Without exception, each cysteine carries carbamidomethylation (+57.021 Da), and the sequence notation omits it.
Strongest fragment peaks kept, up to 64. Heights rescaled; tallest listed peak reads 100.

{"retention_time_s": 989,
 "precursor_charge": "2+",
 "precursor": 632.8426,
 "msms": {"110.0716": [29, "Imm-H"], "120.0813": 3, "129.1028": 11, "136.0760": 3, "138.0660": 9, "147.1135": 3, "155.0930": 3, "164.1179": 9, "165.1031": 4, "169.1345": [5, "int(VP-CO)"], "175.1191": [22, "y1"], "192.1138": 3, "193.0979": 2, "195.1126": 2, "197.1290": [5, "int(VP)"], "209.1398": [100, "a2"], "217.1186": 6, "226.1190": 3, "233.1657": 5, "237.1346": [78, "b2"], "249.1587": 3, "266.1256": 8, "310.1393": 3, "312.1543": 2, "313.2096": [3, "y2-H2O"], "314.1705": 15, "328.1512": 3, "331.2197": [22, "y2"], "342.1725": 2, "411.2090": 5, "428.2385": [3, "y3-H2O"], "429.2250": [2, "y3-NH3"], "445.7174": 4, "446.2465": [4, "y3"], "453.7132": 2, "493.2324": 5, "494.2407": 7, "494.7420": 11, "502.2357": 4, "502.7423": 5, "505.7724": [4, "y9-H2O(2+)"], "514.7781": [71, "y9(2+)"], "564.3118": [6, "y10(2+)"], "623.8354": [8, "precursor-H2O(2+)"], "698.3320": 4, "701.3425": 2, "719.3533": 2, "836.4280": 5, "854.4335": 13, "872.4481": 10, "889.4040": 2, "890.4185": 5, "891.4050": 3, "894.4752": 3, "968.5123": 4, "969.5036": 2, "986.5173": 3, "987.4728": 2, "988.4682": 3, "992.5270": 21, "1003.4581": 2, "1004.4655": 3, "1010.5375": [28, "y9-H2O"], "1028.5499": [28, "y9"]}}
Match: HVPVISADDRR
Chance of being right: 0.99
Close rivals: n/a
PTMs: none | Elemental formula: C53H89N19O17 | Error: +1.8 ppm | Matched intensity: 64% | Bond coverage: 5 of 10 | From protein: Superoxide reductase (ANACAC_00994, B0MBH3) | Protein's organism: Anaerostipes caccae | Stretches of unproven order: P3-D8

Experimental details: Species in the dataset: Anaerostipes caccae and Pseudoramibacter alactolyticus. Sample conditions: material: cells; time: mid-exponential phase. Protease used: trypsin. Instrument = Q Exactive; fragmentation = HCD.